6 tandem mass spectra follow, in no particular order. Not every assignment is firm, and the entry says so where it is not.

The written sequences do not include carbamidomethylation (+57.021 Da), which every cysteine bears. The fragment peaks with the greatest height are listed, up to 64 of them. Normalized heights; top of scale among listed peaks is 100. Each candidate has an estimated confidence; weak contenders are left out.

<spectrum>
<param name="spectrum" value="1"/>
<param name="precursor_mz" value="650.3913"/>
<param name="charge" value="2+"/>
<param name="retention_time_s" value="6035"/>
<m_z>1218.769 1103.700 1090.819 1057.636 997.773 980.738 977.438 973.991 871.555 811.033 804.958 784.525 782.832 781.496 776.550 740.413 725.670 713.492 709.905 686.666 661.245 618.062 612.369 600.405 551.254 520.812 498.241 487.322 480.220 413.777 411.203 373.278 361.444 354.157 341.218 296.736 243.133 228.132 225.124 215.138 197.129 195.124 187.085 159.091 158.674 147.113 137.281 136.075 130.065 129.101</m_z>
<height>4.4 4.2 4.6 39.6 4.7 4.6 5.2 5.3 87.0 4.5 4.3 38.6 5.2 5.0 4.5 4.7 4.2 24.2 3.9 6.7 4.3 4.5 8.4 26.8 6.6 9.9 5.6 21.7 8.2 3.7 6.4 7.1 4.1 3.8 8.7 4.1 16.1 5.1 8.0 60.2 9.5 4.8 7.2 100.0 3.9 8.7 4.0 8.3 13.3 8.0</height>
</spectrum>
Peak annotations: 147.11 is y1, 373.28 is y3, 487.32 is y4, 600.41 is y5, 713.49 is y6, 784.53 is y7, 871.56 is y8, 1057.64 is y9, 243.13 is b2, 129.10 is y1-H2O, 520.81 is y9-NH3^2, 225.12 is b2-H2O, 411.20 is b3-H2O, 215.14 is a2, 228.13 is internal IN, 341.22 is internal LIN, 159.09 is imm W
ID: ELWSALINLLK 99%

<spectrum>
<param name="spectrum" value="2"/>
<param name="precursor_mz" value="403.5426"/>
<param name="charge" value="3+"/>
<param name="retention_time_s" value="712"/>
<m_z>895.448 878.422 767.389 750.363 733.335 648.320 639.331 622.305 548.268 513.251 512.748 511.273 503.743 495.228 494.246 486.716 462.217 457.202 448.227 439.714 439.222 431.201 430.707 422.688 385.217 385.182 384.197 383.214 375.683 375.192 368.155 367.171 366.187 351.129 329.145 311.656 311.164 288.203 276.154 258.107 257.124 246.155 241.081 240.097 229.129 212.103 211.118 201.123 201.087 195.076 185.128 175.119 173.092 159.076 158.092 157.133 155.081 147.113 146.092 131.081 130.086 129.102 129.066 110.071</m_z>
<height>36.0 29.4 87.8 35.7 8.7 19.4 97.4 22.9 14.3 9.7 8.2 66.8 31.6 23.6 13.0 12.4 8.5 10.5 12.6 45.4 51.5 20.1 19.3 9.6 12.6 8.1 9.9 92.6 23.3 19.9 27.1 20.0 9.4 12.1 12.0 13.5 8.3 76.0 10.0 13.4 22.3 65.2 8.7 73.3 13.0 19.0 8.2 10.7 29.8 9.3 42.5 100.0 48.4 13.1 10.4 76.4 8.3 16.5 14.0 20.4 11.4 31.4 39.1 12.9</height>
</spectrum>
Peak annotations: 175.12 is y1, 246.16 is y2, 383.21 is y3, 511.27 is y4, 639.33 is y5, 767.39 is y6, 384.20 is y6^2, 895.45 is y7, 448.23 is y7^2, 512.75 is y8^2, 548.27 is y9^2, 185.13 is b2, 158.09 is y1-NH3, 229.13 is y2-NH3, 366.19 is y3-NH3, 494.25 is y4-NH3, 622.31 is y5-NH3, 311.66 is y5-NH3^2, 750.36 is y6-NH3, 375.68 is y6-NH3^2, 878.42 is y7-NH3, 439.71 is y7-NH3^2, 503.74 is y8-H2O^2, 157.13 is a2, 173.09 is internal AE-CO, 201.09 is internal AE, 240.10 is internal EQ-H2O, 257.12 is internal QQ, 258.11 is internal EQ, 329.15 is internal AEQ, 385.18 is internal QQQ, 457.20 is internal AEQQ, 110.07 is imm H, 513.25 is y8^2+i
ID: LAEQQQQHAR 99%

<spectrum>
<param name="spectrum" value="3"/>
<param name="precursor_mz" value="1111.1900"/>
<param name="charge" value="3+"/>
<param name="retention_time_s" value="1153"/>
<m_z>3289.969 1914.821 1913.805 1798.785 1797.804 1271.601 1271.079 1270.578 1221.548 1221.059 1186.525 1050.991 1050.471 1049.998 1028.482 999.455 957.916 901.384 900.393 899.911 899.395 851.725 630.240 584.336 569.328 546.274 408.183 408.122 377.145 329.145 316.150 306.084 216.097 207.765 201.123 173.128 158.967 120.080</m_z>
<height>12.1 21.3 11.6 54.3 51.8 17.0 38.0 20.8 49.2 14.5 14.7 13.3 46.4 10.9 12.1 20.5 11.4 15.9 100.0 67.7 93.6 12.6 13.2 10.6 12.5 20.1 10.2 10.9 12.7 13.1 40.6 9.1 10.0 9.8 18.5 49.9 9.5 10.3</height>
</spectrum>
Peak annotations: 546.27 is y5, 900.39 is y8, 999.46 is y9, 1797.80 is y16, 899.40 is y16^2, 1221.06 is y22^2, 1270.58 is y23^2, 201.12 is b2, 316.15 is b3, 173.13 is a2, 216.10 is internal NT, 329.15 is internal VDN, 377.15 is internal DFN, 120.08 is imm F, 1271.08 is y23^2+i
ID: SLDFNTLVDNISVDPETGDLWVGCHPNGMK with an M+1 precursor 80%; else SLDFNTLVDN[+0.9840]ISVDPETGDLWVGCHPNGMK 5%

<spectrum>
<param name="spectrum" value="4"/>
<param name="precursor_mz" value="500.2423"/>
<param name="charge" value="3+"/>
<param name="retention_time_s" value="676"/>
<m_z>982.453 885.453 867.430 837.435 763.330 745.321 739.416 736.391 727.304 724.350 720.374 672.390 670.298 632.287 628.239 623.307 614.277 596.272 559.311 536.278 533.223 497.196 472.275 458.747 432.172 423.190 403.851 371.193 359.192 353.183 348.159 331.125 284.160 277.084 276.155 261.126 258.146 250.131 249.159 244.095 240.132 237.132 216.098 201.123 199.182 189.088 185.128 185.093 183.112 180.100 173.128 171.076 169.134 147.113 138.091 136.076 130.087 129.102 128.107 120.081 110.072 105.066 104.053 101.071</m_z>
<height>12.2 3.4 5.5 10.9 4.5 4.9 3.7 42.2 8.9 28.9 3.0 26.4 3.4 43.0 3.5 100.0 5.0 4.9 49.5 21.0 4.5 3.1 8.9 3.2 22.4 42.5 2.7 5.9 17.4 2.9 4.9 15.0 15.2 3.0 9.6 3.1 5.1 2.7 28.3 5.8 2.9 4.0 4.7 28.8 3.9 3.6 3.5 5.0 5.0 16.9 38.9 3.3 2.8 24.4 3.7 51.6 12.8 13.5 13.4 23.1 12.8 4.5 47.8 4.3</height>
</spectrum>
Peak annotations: 147.11 is y1, 276.16 is y2, 423.19 is y3, 536.28 is y4, 623.31 is y5, 736.39 is y6, 867.43 is y7, 982.45 is y8, 201.12 is b2, 632.29 is b6, 763.33 is b7, 129.10 is y1-H2O, 130.09 is y1-NH3, 258.15 is y2-H2O, 359.19 is y3-CH4SO, 472.28 is y4-CH4SO, 559.31 is y5-CH4SO, 672.39 is y6-CH4SO, 183.11 is b2-H2O, 284.16 is b3-H2O, 371.19 is b4-H2O, 614.28 is b6-H2O, 745.32 is b7-H2O, 173.13 is a2, 171.08 is internal TS-H2O, 189.09 is internal TS, 216.10 is internal SQ, 244.10 is internal QD, 261.13 is internal IM[+15.9949], 277.08 is internal M[+15.9949]E, 331.13 is internal SQD, 348.16 is internal SIM[+15.9949], 432.17 is internal TSQD, 101.07 is imm Q, 104.05 is imm M
ID: VTTSQDMLSIM[+15.9949]EK 99%

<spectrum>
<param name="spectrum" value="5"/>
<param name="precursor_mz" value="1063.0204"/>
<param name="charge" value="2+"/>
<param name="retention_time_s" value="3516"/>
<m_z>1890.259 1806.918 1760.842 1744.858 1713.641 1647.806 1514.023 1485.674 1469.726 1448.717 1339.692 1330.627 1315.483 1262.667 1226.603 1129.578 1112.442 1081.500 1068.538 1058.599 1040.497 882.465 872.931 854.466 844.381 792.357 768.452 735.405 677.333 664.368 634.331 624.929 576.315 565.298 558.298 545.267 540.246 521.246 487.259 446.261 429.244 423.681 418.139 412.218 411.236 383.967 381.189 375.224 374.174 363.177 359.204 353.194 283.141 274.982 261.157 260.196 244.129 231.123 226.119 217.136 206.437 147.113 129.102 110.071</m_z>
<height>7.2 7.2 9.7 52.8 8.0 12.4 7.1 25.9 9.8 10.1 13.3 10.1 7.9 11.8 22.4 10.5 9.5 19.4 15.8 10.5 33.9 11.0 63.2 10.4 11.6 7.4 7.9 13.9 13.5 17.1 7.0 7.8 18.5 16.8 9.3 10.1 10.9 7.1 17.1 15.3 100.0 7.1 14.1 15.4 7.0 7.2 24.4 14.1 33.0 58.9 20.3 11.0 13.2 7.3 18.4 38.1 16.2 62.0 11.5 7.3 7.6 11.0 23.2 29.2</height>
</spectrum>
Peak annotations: 147.11 is y1, 260.20 is y2, 375.22 is y3, 446.26 is y4, 677.33 is y6, 792.36 is y7, 1081.50 is y10, 1647.81 is y15, 1744.86 is y16, 872.93 is y16^2, 244.13 is b2, 381.19 is b3, 558.30 is b10^2, 1448.72 is b13, 129.10 is y1-H2O, 226.12 is b2-H2O, 363.18 is b3-H2O, 353.19 is a3, 418.14 is internal ADCA, 565.30 is internal PPELQ, 664.37 is internal PPELQV, 110.07 is imm H
ID: DKHPPELQVAFADCAADIK 99%

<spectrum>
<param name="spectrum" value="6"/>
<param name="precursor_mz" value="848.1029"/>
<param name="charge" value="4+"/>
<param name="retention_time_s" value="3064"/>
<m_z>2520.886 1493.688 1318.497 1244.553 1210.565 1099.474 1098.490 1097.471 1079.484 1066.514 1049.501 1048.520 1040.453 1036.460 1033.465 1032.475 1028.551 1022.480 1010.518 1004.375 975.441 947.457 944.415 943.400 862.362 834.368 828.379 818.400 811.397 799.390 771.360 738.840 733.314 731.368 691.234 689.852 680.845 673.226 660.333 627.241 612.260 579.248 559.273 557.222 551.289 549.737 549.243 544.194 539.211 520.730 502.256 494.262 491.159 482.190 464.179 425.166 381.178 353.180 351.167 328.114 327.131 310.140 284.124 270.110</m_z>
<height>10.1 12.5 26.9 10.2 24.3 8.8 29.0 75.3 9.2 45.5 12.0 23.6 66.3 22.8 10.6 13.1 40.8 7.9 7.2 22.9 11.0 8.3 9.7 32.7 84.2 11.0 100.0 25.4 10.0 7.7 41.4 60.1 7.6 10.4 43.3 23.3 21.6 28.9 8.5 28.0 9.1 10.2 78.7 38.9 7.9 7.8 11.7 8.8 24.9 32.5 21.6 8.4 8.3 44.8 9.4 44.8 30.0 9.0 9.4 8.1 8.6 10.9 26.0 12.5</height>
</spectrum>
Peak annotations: 502.26 is y4, 559.27 is y5, 771.36 is y7, 828.38 is y8, 943.40 is y9, 1040.45 is y10, 520.73 is y10^2, 1097.47 is y11, 549.24 is y11^2, 1210.57 is y12, 1493.69 is y15, 1036.46 is y21^2, 491.16 is b6, 691.23 is b8, 1004.38 is b11, 1318.50 is b15, 1079.48 is y11-H2O, 738.84 is y15-NH3^2, 627.24 is b8-CH4SO, 673.23 is b8-H2O, 270.11 is internal DGP, 284.12 is internal DAP, 310.14 is internal PPD, 327.13 is internal GPDG, 328.11 is internal PDD, 381.18 is internal DAPP, 425.17 is internal PPDD, 482.19 is internal PPDDG, 494.26 is internal PPGEL, 539.21 is internal PDGPDG, 551.29 is internal PPGELG, 557.22 is internal PSEAGD, 579.25 is internal PPDDGP
ID: GGGGDM[+15.9949]AEPSEAGDAPPDDGPPGELGPDGPDGPEEK 90%

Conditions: The sample was taken from Homo sapiens. The proteins were cleaved with trypsin. Fragmentation method: HCD.